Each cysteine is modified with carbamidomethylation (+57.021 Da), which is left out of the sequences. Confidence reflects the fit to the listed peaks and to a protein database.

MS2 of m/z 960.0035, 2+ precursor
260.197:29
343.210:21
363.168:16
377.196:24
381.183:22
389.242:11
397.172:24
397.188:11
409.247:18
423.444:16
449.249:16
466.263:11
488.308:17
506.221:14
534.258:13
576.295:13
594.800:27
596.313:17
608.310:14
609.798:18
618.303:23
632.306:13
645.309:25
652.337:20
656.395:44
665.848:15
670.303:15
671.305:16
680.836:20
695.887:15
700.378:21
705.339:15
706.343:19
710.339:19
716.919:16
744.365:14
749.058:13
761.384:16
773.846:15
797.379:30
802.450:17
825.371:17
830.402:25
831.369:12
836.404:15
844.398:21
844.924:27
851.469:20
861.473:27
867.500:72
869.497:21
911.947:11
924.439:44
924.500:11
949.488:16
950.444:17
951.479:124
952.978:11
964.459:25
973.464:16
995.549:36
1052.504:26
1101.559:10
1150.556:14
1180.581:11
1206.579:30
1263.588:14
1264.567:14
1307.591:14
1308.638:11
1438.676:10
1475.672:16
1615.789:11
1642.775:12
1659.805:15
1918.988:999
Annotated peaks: 260.197 is y2, 389.242 is y3, 488.308 is y4, 632.306 is b13^2+, 656.395 is y6, 670.303 is b7-H2O, 680.836 is b14^2+, 797.379 is a8, 802.450 is y16^2+, 825.371 is b8, 830.402 is b17^2+, 867.500 is y8, 924.439 is b9, 951.479 is p-NH3^2+, 995.549 is y10, 1052.504 is b11, 1263.588 is b13, 1642.775 is b17-NH3, 1659.805 is b17, 1918.988 is p
Putative IDs: {"AEDLTTGHVGAPNPAVEIK": "99%"}
Mods: none; Calculated monoisotopic mass: 1917.9796 Da; Mass error: +6.7 ppm; Matched intensity: 62%; Cleavages seen: 9 of 18; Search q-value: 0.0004; Taxon: Chlamydomonas reinhardtii; Neutral mass: 1917.992 Da; Order not shown by the fragments: A1-D3, L4-H8, G10-A11, P12-N13, I18-K19

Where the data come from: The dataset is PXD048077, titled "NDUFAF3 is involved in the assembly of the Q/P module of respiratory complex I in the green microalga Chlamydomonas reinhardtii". Biological source: Chlamydomonas reinhardtii. The study asks how mitochondrial complex I, including the ferredoxin bridge and carbonic anhydrase domain, is assembled in Chlamydomonas reinhardtii, focusing on the assembly factor NDUFAF3. Mitochondria from a strain with C-terminally 3xFLAG-tagged NDUFAF3 were used for anti-FLAG immunoprecipitations, compared with wild-type mitochondria. Protein G immunoprecipitations with or without TYKY antibodies were also run, and interacting proteins were identified by mass spectrometry. Recorded for this sample: material: purified mitochondria; extract: immunoprecipitation eluate. Protease used: trypsin. Tandem mass spectra were obtained on Q Exactive.